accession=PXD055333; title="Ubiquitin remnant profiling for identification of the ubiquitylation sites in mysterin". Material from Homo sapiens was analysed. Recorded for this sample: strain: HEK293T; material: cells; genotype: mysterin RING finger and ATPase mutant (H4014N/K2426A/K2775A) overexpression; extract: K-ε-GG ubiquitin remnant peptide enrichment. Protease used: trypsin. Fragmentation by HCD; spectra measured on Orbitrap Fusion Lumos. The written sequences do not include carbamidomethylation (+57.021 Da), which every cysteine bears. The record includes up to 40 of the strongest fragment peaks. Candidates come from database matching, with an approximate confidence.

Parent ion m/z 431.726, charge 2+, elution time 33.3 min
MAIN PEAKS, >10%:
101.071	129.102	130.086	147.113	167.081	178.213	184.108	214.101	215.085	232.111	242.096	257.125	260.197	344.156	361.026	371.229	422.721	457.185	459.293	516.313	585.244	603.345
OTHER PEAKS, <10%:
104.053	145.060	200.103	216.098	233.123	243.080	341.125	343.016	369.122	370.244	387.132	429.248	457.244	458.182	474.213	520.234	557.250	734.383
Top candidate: QMSGAQIK (0.99)
Chemical formula: C35H63N11O12S | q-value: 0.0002
Peak assignments: 147.113 y1; 260.197 y2; 459.293 y4; 516.313 y5; 603.345 y6; 734.383 y7; 129.102 y1-H2O; 130.086 y1-NH3; 370.244 y3-H2O; 371.229 y3-NH3; 242.096 b2-H2O; 243.080 b2-NH3; 387.132 b4-NH3; 457.185 b5-H2O; 585.244 b6-H2O; 101.071 a1; 232.111 a2; 422.721 parent-H2O++; 145.060 int. SG; 200.103 int. AQ; 216.098 int. SGA; 257.125 int. GAQ; 344.156 int. SGAQ; 104.053 M immonium